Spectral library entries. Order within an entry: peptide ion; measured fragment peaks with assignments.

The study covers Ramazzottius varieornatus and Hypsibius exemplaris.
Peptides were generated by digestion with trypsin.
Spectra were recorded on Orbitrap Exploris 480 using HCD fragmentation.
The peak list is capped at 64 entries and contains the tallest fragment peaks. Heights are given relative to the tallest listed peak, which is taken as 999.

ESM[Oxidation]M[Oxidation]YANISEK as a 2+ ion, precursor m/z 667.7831
(147.113 | 395) y1
(189.087 | 170) a2
(240.134 | 158)
(258.144 | 201) y2-18
(264.100 | 124)
(276.157 | 188) y2
(328.095 | 293)
(346.108 | 570) b3-18
(363.186 | 999) y3
(476.275 | 217) y4
(493.141 | 362) b4-18
(527.753 | 157)
(544.785 | 134)
(559.752 | 170) y9^2
(574.811 | 125)
(576.257 | 150)
(590.316 | 462) y5
(594.781 | 483)
(626.784 | 573)
(628.212 | 185)
(656.205 | 156) b5-18
(661.353 | 893) y6
(662.347 | 162)
(824.406 | 723) y7
(825.423 | 188)
(907.458 | 169) y8-64
(971.456 | 328) y8
(972.443 | 215)
Match confidence: near certain

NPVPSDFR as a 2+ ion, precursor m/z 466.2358
(99.816 | 16)
(110.072 | 29)
(120.081 | 25) Imm-F
(129.102 | 40)
(136.076 | 43)
(147.113 | 38)
(158.092 | 22) y1-17
(165.482 | 20)
(169.133 | 112) internal PV-28
(175.119 | 84) y1
(183.113 | 32)
(184.108 | 33) a2
(186.092 | 19)
(195.077 | 74) b2-17
(197.129 | 35) internal PV
(200.141 | 21)
(201.125 | 30)
(209.131 | 24)
(211.107 | 20)
(212.103 | 152) b2
(252.133 | 143)
(277.120 | 33)
(283.177 | 20) a3
(285.159 | 24)
(293.161 | 32) b3-18
(294.145 | 282) b3-17
(300.118 | 40) internal PSD
(311.173 | 241) b3
(311.655 | 53)
(322.188 | 527) y2
(356.551 | 21)
(378.679 | 18)
(414.205 | 98)
(428.201 | 34)
(435.214 | 22)
(437.218 | 24) y3
(449.210 | 63)
(506.230 | 25) y4-18
(524.242 | 38) y4
(603.282 | 29) y5-18
(604.273 | 34) y5-17
(619.287 | 28)
(621.191 | 15)
(621.299 | 999) y5
(720.371 | 111) y6
(721.364 | 35)
(730.366 | 19)
(761.411 | 23)
(831.409 | 21)
(833.367 | 21)
Match confidence: near certain

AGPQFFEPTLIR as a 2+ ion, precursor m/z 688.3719
(147.077 | 385)
(169.134 | 92)
(173.129 | 45)
(175.119 | 157) y1
(201.124 | 64)
(218.114 | 100)
(218.393 | 43)
(226.118 | 539) b3
(233.131 | 252)
(238.117 | 48)
(243.146 | 174)
(256.128 | 52)
(261.127 | 150)
(283.142 | 94) internal GPQ
(288.202 | 45) y2
(294.181 | 61)
(309.159 | 54)
(316.159 | 66)
(344.198 | 62)
(354.177 | 97) b4
(373.186 | 90) internal PQF
(376.182 | 97)
(405.138 | 49)
(408.197 | 115)
(413.184 | 80)
(456.227 | 102)
(473.250 | 58)
(484.221 | 53) b5-17
(501.255 | 50)
(518.227 | 74)
(520.277 | 219)
(533.605 | 45)
(599.388 | 557) y5
(613.291 | 71)
(615.831 | 211) y10-17^2
(624.346 | 266) y10^2
(631.307 | 264)
(728.435 | 295) y6
(745.372 | 48)
(746.328 | 114)
(750.369 | 48)
(773.345 | 61)
(811.135 | 58)
(821.401 | 69)
(875.499 | 857) y7
(968.473 | 142)
(1022.569 | 999) y8
(1043.495 | 77)
(1115.547 | 153)
(1133.605 | 132) y9-17
(1150.624 | 194) y9
(1182.626 | 51)
Match confidence: near certain